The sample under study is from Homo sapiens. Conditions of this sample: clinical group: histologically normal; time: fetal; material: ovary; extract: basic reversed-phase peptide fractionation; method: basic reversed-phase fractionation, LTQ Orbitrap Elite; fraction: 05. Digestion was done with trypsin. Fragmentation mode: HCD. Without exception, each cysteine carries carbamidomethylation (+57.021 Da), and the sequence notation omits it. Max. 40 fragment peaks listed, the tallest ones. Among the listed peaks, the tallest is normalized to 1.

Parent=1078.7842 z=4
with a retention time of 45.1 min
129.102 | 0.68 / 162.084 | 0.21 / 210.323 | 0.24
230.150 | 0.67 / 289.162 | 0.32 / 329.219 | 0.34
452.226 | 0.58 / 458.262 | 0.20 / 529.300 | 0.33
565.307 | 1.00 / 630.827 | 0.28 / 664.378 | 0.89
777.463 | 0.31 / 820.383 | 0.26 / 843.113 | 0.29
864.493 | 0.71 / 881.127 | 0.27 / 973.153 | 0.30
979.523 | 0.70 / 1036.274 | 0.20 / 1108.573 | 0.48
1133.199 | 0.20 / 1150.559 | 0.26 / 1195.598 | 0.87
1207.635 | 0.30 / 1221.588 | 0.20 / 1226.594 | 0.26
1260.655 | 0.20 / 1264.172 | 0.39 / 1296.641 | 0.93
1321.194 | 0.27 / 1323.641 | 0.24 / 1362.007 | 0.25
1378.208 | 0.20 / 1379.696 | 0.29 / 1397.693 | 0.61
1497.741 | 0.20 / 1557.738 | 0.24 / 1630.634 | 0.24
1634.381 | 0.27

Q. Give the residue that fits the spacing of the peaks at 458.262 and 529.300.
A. The peaks are 71.038 apart, matching alanine (A) with residue mass 71.037.

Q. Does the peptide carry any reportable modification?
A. None to report.

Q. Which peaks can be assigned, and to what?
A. y2 +NR at 289.16; y3 +Y at 452.23; y4 +L at 565.31; y5 +V at 664.38; y6 +L at 777.46; y7 +S at 864.49; y8 +D at 979.52; y9 +E at 1108.57; y10 +S at 1195.60; y11 +T at 1296.64; y12 +T at 1397.69; y13 +C at 1557.74; b2 +TK at 230.15; b3 +V at 329.22; b4 +E at 458.26; b5 +A at 529.30; b12 at 1260.66; b12^2 at 630.83; b23^2 at 1264.17; b23^3 at 843.11; b24^2 +N at 1321.19; b24^3 at 881.13; b25^2 +N at 1378.21; y12-18 at 1379.70

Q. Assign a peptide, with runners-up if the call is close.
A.
  TKVEATKNETSAPFKERPTPSLNNNCTTSEDSLVLYNR [0.99]

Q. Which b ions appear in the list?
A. b2, b3, b4, b5, b12, b23, b24 and b25.

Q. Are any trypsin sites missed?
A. No cut occurred after K2, K7 and K15, so the count is 3.